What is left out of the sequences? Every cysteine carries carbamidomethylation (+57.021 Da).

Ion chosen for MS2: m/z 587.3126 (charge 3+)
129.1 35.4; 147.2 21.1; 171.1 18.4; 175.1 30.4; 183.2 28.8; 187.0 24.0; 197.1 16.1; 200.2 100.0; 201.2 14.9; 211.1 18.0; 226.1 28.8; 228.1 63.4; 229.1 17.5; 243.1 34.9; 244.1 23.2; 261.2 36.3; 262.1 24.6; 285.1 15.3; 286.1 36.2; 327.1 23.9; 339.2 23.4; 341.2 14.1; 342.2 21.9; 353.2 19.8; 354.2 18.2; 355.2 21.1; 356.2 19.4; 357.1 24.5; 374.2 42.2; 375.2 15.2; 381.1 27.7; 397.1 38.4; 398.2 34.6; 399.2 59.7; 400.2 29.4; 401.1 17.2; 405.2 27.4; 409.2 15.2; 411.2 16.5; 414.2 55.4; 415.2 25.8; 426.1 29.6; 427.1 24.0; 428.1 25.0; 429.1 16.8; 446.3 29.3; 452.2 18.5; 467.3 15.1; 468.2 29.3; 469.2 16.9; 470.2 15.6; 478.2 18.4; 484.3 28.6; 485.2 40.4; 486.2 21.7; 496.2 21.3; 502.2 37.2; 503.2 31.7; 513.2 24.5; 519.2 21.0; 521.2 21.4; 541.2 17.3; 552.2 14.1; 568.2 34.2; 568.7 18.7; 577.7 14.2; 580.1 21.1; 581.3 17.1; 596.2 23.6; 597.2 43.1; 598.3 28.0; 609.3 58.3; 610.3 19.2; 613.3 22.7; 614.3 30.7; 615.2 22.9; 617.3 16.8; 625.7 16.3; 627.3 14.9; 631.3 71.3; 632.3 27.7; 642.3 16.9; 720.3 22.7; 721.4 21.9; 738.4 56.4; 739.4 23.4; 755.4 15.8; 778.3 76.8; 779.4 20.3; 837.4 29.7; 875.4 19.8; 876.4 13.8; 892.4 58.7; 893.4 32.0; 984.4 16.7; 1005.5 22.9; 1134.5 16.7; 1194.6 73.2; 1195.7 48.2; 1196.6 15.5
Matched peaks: y1 (147.2); y2 (261.2); y3 (374.2); y4 (502.2); y5 (631.3); y6 (778.3); y7 (892.4); y8 (1005.5); y9 (1134.5); y9^2 (568.2); y12^2 (738.4); b2 (228.1); b3 (285.1); b4 (414.2); b5 (513.2); b7 (755.4); y1-H2O (129.1); y2-H2O (243.1); y4-H2O (484.3); y5-H2O (613.3); b4-NH3 (397.1); b5-NH3 (496.2); b6-NH3 (609.3); a2 (200.2); y4-NH3 or a5 (485.2); y3+i (375.2); b6-NH3+i (610.3); y5+i (632.3); y6+i (779.4); y7+i (893.4)
Ranked matches:
  NLGEVLELNFEQLNK [firm, 99%]
Formula: C78H126N20O26
Share of listed intensity explained: 41%
Bond coverage: 13 of 14
Protein match: Phosphonate ABC transporter, periplasmic phosphonate-binding protein (Tery_0366, Q119I9)
Residues: 284-298
Neutral mass: 1758.916 Da
Residues the ladder does not order: N1-L2

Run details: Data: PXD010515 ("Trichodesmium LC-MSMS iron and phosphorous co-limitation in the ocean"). Derived from Trichodesmium erythraeum IMS101. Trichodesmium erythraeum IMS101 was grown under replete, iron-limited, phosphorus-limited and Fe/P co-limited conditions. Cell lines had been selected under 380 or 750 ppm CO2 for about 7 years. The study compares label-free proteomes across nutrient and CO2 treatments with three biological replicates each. The sample: strain: IMS101. The protease here was trypsin. The peptides were measured on Orbitrap Fusion. MS2 resolution: low (0.5 m/z tolerance).